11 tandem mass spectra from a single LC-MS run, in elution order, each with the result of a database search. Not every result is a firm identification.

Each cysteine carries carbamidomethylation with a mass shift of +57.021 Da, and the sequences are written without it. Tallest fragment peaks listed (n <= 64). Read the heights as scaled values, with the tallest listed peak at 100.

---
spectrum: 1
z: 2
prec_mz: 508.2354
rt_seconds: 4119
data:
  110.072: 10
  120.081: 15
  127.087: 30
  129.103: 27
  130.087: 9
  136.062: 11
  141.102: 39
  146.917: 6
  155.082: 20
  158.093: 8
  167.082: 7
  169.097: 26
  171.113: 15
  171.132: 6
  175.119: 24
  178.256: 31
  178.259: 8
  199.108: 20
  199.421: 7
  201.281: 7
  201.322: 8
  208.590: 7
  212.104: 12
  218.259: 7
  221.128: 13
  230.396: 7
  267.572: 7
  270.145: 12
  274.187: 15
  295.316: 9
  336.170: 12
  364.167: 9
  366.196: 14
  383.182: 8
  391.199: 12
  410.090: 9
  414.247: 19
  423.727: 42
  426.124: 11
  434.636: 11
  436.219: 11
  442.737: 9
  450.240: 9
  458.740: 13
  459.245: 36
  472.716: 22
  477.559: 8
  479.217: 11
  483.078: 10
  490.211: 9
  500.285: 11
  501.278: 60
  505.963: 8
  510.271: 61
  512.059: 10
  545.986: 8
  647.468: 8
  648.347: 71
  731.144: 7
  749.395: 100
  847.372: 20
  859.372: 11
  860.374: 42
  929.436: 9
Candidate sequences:
#1 APTFSAS[Phospho]VR (75%)
#2 APTFS[Phospho]ASVR (25%)
The fragments leave the site open.
Fragment assignments (first sequence):
120.081: immonium F
141.102: a(2)
158.093: y(1)-NH3
169.097: b(2)
171.113: internal PT-CO
175.119: y(1)
199.108: internal PT
270.145: b(3)
274.187: y(2)
414.247: y(4)-H3PO4
423.727: y(8)-H3PO4 2+
459.245: p-H3PO4 2+
472.716: y(8) 2+
501.278: y(5)-H3PO4
648.347: y(6)-H3PO4
749.395: y(7)-H3PO4
847.372: y(7)

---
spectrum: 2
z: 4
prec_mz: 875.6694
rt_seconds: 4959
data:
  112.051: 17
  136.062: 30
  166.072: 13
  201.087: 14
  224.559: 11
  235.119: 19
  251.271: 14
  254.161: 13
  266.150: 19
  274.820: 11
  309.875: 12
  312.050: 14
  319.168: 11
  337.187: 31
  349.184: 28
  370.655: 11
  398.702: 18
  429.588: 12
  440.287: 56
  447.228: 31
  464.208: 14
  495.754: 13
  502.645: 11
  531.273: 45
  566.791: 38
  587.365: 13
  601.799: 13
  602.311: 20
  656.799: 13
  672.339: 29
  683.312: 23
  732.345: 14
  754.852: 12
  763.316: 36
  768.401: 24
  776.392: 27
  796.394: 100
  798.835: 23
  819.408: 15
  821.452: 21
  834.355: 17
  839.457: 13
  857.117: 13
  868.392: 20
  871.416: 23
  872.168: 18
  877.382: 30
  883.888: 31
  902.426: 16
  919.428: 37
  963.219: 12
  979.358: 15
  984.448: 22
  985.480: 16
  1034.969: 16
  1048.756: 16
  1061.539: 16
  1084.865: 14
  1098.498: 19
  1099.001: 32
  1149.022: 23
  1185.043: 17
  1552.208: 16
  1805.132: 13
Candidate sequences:
#1 RPGNEELPPAAATGATSLVAAPHSSSSS[Phospho]PSKDSSR (55%)
#2 RPGNEELPPAAATGATSLVAAPHS[Phospho]SSSSPSKDSSR (10%)
#3 RPGNEELPPAAATGATSLVAAPHSSSS[Phospho]SPSKDSSR (10%)
#4 RPGNEELPPAAATGATSLVAAPHSSS[Phospho]SSPSKDSSR (10%)
The fragments leave the site open.
Fragment assignments (first sequence):
235.119: internal PH
254.161: b(2)
266.150: internal PPA
337.187: internal PPAA
349.184: y(3)
398.702: b(7) 2+
447.228: b(8) 2+
464.208: y(4)
495.754: b(9) 2+
531.273: b(10) 2+
566.791: b(11) 2+
602.311: b(12) 2+
672.339: b(14)-H2O 2+
683.312: b(6)
763.316: y(14) 2+
768.401: a(7)
776.392: y(7)
796.394: b(7)
798.835: y(15) 2+
834.355: y(16) 2+
871.416: p-NH3 4+
883.888: y(17) 2+
985.480: y(20)-H3PO4 2+
1061.539: b(10)
1098.498: y(22) 2+
1099.001: y(22) 2+ isotope
1149.022: y(23) 2+

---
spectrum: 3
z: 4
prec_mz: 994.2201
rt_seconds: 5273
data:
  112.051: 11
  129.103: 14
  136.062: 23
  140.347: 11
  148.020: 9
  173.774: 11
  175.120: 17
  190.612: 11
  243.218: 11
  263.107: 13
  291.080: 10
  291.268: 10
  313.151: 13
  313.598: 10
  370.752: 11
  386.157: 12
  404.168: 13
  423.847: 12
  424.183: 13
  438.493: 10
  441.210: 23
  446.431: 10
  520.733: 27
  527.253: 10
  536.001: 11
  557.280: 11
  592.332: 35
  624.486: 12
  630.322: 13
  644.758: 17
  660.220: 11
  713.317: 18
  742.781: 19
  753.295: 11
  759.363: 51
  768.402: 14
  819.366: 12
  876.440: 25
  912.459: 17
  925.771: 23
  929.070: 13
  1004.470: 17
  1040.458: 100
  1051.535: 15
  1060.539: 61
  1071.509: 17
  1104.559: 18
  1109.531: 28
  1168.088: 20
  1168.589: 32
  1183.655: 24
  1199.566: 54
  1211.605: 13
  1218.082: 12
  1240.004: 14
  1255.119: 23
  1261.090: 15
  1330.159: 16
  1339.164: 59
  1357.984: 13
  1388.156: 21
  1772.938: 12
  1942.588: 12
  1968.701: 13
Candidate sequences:
#1 KANSTQEPSQQPASSGASPLSASEGPES[Phospho]PGSSRPSVAGLR (90%)
Cleavages seen: 8 of 39
Order taken from the database: K1-Q6, P8-Q10, P12-S18, P19-L20, S21-S28, P29-L39
Fragment assignments:
175.120: y(1)
313.151: internal PSQ
441.210: internal PSQQ
527.253: b(10)-H2O 2+
592.332: y(12) 2+
630.322: b(6)
759.363: b(7)
768.402: y(16)-H3PO4 2+
876.440: y(18)-H3PO4 2+
925.771: y(29) 3+
1004.470: y(20) 2+
1060.539: y(22)-H3PO4 2+
1071.509: b(10)
1109.531: y(22) 2+
1168.088: y(25)-H3PO4 2+
1168.589: y(25)-H3PO4 2+ isotope
1183.655: y(12)
1199.566: b(11)
1211.605: y(26)-H3PO4 2+
1255.119: y(27)-H3PO4 2+
1339.164: y(29)-H3PO4 2+
1388.156: y(29) 2+

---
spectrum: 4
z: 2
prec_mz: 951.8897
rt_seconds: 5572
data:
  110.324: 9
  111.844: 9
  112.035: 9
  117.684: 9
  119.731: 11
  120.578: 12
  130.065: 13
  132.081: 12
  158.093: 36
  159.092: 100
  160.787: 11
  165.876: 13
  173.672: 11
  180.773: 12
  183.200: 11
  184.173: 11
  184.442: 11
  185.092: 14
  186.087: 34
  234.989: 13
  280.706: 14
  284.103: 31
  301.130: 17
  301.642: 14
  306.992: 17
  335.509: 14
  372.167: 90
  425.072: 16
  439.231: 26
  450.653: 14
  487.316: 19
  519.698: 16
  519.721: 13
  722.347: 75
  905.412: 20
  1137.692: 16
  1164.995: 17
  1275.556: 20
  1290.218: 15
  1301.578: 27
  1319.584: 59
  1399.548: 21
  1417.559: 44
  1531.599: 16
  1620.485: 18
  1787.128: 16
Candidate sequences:
#1 NAWNPSGEGTS[Phospho]PGETYR (75%)
#2 NAWNPSGEGT[Phospho]SPGETYR (10%)
The fragments leave the site open.
Fragment assignments (first sequence):
158.093: a(2)
159.092: immonium W
185.092: internal PS
186.087: b(2)
301.130: internal WN
372.167: b(3)
439.231: y(3)
722.347: y(6)
1319.584: y(13)-H3PO4
1399.548: y(13)-H2O
1417.559: y(13)
1531.599: y(14)

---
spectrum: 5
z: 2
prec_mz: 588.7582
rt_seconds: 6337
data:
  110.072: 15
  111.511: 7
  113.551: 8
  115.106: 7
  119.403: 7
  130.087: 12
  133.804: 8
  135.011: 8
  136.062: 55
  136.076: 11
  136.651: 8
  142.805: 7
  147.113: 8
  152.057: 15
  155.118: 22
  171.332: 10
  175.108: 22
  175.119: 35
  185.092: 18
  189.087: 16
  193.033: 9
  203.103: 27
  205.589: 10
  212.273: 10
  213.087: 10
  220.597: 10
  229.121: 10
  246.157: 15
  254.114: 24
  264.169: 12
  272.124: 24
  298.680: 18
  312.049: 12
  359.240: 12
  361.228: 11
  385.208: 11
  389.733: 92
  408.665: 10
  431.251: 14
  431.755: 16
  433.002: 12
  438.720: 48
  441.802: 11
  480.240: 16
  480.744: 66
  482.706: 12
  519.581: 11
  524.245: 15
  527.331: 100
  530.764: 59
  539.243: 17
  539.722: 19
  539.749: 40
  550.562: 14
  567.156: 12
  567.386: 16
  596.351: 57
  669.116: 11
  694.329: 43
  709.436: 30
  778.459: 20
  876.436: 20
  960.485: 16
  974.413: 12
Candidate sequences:
#1 TTS[Phospho]IS[Phospho]PALAR (99%)
Cleavages seen: 6 of 9
Order taken from the database: S3-I4, P6-A7
Fragment assignments:
175.108: a(2)
175.119: y(1)
185.092: b(2)-H2O
203.103: b(2)
246.157: y(2)
264.169: y(5) 2+
272.124: b(3)-H3PO4
298.680: y(6)-H3PO4 2+
359.240: y(3)
385.208: b(4)-H3PO4
438.720: y(8)-H3PO4 2+
527.331: y(5)
596.351: y(6)-H3PO4
694.329: y(6)
709.436: y(7)-H3PO4
876.436: y(8)-H3PO4
974.413: y(8)

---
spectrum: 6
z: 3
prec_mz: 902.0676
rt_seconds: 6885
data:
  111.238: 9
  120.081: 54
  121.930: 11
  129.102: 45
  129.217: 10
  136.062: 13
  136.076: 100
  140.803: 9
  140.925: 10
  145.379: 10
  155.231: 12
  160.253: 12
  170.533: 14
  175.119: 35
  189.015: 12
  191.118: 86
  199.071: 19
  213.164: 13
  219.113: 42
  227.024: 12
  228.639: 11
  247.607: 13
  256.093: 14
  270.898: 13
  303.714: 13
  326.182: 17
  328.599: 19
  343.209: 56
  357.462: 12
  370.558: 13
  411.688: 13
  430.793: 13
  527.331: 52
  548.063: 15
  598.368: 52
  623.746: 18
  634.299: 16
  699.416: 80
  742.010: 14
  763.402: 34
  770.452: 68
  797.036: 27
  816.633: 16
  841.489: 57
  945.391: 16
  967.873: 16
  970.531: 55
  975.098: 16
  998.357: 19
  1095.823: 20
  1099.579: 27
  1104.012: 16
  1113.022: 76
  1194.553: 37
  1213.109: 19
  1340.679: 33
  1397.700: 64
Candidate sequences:
#1 AFYGS[Phospho]EEDEAKGPGSEEAATAALPAR (99%)
Cleavages seen: 13 of 25
Order taken from the database: A1-F2, Y3-A10, P13-S15, A22-L23, P24-A25
Fragment assignments:
120.081: immonium F
136.076: immonium Y
175.119: y(1)
191.118: a(2)
219.113: b(2)
326.182: y(3)-NH3
343.209: y(3)
527.331: y(5)
598.368: y(6)
699.416: y(7)
763.402: y(16) 2+
770.452: y(8)
841.489: y(9)
967.873: b(18) 2+
970.531: y(10)
1099.579: y(11)
1113.022: y(23)-H3PO4 2+
1194.553: y(24)-H3PO4 2+
1340.679: y(14)
1397.700: y(15)

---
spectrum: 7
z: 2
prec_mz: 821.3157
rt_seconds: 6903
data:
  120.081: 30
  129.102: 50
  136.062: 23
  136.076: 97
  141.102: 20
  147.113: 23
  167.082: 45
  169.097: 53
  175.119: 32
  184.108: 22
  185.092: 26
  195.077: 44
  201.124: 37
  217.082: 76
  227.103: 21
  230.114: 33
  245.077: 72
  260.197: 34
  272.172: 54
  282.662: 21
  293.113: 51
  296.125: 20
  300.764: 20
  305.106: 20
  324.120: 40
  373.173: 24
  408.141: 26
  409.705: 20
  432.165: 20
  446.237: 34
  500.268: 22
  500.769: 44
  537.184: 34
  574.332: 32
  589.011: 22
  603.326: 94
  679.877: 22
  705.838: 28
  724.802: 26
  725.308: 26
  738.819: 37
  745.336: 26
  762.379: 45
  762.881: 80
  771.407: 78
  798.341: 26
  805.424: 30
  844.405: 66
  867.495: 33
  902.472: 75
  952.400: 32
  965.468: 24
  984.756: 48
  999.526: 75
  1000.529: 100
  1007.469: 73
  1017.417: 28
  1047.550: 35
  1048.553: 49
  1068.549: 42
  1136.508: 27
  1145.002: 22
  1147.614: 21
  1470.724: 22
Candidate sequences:
#1 DEYEYVS[Phospho]DDGELK (99%)
Cleavages seen: 5 of 12
Order taken from the database: D1-E2, Y5-E11
Fragment assignments:
129.102: y(1)-H2O
136.076: immonium Y
147.113: y(1)
217.082: a(2)
245.077: b(2)
260.197: y(2)
373.173: y(7)-H3PO4 2+
408.141: b(3)
537.184: b(4)
745.336: y(7)-H3PO4
844.405: y(8)-H3PO4
1007.469: y(9)-H3PO4
1136.508: y(10)-H3PO4

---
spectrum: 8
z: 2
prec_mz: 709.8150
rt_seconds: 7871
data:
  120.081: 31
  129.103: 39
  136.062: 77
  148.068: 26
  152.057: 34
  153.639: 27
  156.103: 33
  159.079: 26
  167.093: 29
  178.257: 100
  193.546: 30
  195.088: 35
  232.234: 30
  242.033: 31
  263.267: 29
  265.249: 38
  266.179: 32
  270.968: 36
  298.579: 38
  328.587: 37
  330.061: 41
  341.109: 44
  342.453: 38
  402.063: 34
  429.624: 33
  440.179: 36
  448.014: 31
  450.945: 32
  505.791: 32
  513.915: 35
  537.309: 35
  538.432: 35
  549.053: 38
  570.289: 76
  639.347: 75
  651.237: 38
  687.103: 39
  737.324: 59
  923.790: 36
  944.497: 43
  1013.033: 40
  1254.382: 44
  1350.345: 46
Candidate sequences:
#1 [Gln->pyro-Glu]-QNDVEIPS[Phospho]PTQK (50%)
#2 [Gln->pyro-Glu]-QNDVEIPSPT[Phospho]QK (40%)
The fragments leave the site open.
Fragment assignments (first sequence):
129.103: y(1)-H2O
341.109: b(3)
440.179: b(4)
639.347: y(6)-H3PO4
737.324: y(6)

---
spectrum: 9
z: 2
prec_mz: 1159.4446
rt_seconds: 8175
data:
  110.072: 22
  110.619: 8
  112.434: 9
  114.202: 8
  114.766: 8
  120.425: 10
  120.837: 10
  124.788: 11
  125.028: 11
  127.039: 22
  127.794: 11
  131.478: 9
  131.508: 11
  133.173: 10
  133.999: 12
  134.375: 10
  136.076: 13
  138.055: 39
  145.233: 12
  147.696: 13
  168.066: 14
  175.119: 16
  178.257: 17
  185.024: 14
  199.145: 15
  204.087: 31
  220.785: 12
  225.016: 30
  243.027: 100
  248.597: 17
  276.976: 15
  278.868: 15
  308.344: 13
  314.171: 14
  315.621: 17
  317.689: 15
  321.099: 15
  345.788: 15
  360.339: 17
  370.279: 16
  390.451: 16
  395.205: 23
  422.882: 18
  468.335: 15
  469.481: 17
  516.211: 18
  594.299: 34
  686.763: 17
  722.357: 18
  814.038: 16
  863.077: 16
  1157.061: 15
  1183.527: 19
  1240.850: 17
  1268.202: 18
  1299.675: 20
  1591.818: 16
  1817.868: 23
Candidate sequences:
#1 VVDYSQFQES[Phospho]DDADEDYGR (50%)
Fragment assignments:
136.076: immonium Y
175.119: y(1)
199.145: b(2)
314.171: b(3)
395.205: y(3)

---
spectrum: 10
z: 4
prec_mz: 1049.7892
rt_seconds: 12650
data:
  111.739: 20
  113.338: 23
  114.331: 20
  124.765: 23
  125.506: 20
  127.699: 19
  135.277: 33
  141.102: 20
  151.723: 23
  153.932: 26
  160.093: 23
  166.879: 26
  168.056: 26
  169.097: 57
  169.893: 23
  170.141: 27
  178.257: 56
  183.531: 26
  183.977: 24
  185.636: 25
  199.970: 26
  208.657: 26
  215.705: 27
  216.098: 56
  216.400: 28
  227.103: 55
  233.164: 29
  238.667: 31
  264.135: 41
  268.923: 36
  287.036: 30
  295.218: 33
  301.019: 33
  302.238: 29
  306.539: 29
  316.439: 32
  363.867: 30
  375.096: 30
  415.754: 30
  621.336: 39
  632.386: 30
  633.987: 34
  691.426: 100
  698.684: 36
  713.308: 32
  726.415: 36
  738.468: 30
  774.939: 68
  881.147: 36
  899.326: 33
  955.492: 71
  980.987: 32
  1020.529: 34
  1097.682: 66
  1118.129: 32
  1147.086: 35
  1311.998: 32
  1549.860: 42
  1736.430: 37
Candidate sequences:
#1 SQPEPAETPSTLLPAFPQGPLQPPS[Phospho]PPPCPPVIPPKPPR (45%)
#2 SQPEPAET[Phospho]PSTLLPAFPQGPLQPPSPPPCPPVIPPKPPR (10%)
The fragments leave the site open.
Fragment assignments (first sequence):
216.098: b(2)
691.426: y(6)
726.415: y(13) 2+
774.939: y(14) 2+
955.492: y(17) 2+
1097.682: y(10)

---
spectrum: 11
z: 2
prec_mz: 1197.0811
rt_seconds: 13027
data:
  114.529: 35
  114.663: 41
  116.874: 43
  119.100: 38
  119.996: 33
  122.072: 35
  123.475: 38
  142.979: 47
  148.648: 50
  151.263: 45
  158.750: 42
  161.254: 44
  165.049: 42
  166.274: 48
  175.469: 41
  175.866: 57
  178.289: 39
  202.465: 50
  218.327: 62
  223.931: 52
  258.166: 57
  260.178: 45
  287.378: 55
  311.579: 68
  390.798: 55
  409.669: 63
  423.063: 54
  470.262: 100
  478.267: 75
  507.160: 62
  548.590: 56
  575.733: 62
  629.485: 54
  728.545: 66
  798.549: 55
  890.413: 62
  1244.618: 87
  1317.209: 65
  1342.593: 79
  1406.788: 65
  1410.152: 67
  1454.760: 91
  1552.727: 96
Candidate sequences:
#1 GAEVLLEEPLPLETAGES[Phospho]PSFK (55%)
#2 GAEVLLEEPLPLET[Phospho]AGESPSFK (5%)
The fragments leave the site open.
Fragment assignments (first sequence):
470.262: b(5)
478.267: y(4)
1244.618: y(12)-H3PO4
1342.593: y(12)
1454.760: y(14)-H3PO4
1552.727: y(14)

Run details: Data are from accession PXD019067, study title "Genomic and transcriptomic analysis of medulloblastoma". Sample source (organism): Mus musculus. The study asks how loss of the nuclear-envelope phosphatase CTDNEP1 drives MYC-amplified medulloblastoma. Label-free phosphoproteomics compared primary cerebellar neural progenitor cells from Ctdnep1 conditional knockout mice with control mice to find candidate CTDNEP1 substrates. Experimental condition: material: cerebellar neural progenitor cells (primary culture); extract: phosphopeptides. Digestion: trypsin. These spectra were measured on LTQ Orbitrap Elite.